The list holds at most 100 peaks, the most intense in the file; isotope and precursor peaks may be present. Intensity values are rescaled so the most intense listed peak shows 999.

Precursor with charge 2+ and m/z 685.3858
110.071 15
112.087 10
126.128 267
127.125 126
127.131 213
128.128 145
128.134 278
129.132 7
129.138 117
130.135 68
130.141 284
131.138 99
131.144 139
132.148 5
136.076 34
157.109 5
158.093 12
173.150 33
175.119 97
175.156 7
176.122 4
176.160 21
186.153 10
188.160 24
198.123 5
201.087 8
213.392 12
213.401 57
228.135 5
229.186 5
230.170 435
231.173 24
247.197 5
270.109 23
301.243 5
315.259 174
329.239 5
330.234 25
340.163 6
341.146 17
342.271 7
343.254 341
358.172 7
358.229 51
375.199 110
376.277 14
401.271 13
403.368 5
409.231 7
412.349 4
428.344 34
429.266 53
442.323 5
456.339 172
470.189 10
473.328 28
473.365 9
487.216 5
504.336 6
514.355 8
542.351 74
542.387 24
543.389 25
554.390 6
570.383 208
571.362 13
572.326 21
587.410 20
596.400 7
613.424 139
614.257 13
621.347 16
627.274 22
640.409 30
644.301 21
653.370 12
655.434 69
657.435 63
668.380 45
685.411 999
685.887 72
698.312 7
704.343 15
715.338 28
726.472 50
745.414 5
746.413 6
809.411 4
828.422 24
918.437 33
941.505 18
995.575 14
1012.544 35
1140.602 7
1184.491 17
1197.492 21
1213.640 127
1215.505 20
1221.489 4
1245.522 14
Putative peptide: [+229.1629]-QALIAPGDAER - 99%
Modifications: a TMT 6/10/11-plex tag on the N-terminus
Molecular formula: C56[13C]4H101N16[15N]O19
Theoretical neutral mass: 1368.7564 Da
Precursor error: +0.5 ppm
Intensity explained: 50%
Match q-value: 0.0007
Protein: Talin-2 (TLN2, Q9Y4G6)
Species: Homo sapiens
Precursor neutral mass: 1368.757 Da
Residues the ladder does not order: P6-D8, A9-E10
Assignments: imm(R-NH3) (112.087); reporter (126.128); reporter (127.125); reporter (127.131); reporter (128.128); reporter (128.134); reporter (129.132); reporter (129.138); reporter (130.135); reporter (130.141); reporter (131.138); reporter (131.144); reporter 13C (132.148); y1-H2O (157.109); y1-NH3 (158.093); y1 (175.119); y1 13C (176.122); tag ion (230.170); tag ion 13C (231.173); PGD internal (270.109); a1 (330.234); APGD internal (341.146); y7^2 (358.172); b1 (358.229); y3 (375.199); a2 (401.271); b2 (429.266); PGDAE internal (470.189); a3 (514.355); b3 (542.351); y6-NH3 (627.274); y6 (644.301); b4 (655.434); y7-NH3 (698.312); y7 (715.338); b5 (726.472); y8 (828.422); y9 (941.505); b8 (995.575); y10 (1012.544)

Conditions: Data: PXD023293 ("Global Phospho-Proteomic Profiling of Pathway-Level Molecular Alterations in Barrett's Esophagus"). The specimen is from Homo sapiens. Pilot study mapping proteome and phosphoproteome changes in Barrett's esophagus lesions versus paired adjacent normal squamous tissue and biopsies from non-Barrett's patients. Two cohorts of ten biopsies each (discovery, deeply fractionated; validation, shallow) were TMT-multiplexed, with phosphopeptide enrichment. Biopsies lysed in 8 M urea, homogenized, reduced/alkylated, trypsin digested, TMT-11plex labelled and pooled; offline reverse-phase fractionation (discovery cohort); TiO2 phosphopeptide enrichment; Easy nLC 1200 nanoflow LC on Q Exactive HF-X, HCD; MaxQuant search. Sample conditions: material: esophageal biopsy; multiplexed: Barrett's esophagus, paired adjacent normal and non-Barrett's control biopsies. The peptides come from proteins digested with trypsin. Instrument | Q Exactive HF-X. The software merged each recognised isotope cluster into one peak at charge 1.